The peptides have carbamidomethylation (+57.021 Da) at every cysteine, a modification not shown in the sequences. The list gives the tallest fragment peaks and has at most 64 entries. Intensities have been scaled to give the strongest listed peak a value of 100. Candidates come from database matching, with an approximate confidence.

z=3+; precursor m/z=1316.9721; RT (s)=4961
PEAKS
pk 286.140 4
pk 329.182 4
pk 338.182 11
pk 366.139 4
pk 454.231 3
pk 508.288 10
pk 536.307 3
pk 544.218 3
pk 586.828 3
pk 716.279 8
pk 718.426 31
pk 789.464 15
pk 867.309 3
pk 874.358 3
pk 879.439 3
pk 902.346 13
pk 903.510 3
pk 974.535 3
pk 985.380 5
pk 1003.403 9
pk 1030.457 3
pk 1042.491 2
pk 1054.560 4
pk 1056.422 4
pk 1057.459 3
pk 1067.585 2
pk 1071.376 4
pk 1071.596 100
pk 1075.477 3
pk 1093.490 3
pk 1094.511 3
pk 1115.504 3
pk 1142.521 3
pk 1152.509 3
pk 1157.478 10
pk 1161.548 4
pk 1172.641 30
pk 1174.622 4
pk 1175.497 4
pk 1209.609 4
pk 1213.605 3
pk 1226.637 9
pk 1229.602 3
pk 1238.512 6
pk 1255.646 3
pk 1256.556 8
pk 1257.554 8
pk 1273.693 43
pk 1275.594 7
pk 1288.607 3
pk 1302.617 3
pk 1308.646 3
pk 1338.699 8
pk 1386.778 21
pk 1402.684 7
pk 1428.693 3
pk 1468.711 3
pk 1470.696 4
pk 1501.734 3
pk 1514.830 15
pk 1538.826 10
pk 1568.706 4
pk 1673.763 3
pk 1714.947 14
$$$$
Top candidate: DAVEEGDWTATVVDQQDCTLSLQLTTPANAPIGLYR isolated at M+1
ID confidence: 90%
Mods: only the fixed ones; Calculated mass: 3946.8895 Da; Bonds covered: 18 of 35; Species: Homo sapiens; Observed mass: 3947.894 Da (M+1 peak)
Peak labels: {"y10": 1071.596, "y12": 1273.693, "y6": 718.426, "y11": 1172.641, "y13": 1386.778, "y7": 789.464, "y14": 1514.830, "y16": 1714.947, "b8": 902.346, "y2": 338.182, "y4": 508.288, "b11-H2O": 1157.478, "b9": 1003.403, "b12-H2O 13C": 1257.554, "b7": 716.279, "b12-H2O": 1256.556, "b9-H2O": 985.380, "b3": 286.140, "b10-H2O": 1056.422, "int. SLQ": 329.182, "b11": 1175.497, "y10-NH3": 1054.560, "a8": 874.358, "y11++": 586.828, "y8": 903.510, "y9": 974.535, "y10++": 536.307, "b5": 544.218}

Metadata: Sampled organism(s): Homo sapiens. Digestion was done with trypsin. Fragmentation method: HCD.